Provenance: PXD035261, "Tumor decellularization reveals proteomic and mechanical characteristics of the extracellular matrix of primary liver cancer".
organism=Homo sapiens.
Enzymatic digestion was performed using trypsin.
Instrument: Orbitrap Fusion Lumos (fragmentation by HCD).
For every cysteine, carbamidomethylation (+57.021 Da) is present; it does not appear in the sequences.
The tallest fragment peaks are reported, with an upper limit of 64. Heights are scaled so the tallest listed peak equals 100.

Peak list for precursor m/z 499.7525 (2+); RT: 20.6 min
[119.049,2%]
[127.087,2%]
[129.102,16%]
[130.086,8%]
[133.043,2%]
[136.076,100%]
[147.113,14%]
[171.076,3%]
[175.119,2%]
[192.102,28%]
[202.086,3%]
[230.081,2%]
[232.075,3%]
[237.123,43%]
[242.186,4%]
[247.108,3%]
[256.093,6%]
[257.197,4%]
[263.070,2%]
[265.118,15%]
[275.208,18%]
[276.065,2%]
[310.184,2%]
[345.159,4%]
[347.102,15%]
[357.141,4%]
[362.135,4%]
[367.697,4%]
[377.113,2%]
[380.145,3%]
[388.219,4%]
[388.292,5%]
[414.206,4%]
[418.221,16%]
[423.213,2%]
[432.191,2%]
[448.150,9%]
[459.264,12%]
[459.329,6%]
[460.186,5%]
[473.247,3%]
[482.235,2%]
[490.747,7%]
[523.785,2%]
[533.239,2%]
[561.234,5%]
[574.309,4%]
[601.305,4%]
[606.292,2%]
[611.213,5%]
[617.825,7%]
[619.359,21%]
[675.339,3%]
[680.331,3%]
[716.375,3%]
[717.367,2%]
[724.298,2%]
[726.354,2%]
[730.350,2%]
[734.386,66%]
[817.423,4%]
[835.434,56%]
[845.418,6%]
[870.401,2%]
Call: YTDCAIKK
Estimated confidence: 99%
Mass error: +0.2 ppm
Share of listed intensity explained: 79%
Source protein: Collagen alpha-1(VI) chain (COL6A1, P12109)
Location: 128-135
Specificity: one end was not made by the enzyme
Assignments: {"129.10": "y1-H2O", "130.09": "y1-NH3", "133.04": "imm C(cam)", "136.08": "imm Y", "147.11": "y1", "232.08": "int. CA", "237.12": "a2", "242.19": "int. IK", "247.11": "b2-H2O", "257.20": "y2-H2O", "265.12": "b2", "275.21": "y2", "276.07": "int. DC", "310.18": "y5++", "345.16": "int. CAI", "347.10": "int. DCA", "362.14": "b3-H2O", "367.70": "y6++", "377.11": "int. TDC", "380.15": "b3", "388.29": "y3", "418.22": "y7++", "448.15": "int. TDCA", "459.33": "y4", "460.19": "int. DCAI", "490.75": "prec-H2O++", "611.21": "b5", "619.36": "y5", "716.38": "y6-H2O", "717.37": "y6-NH3", "724.30": "b6", "734.39": "y6", "817.42": "y7-H2O", "835.43": "y7"}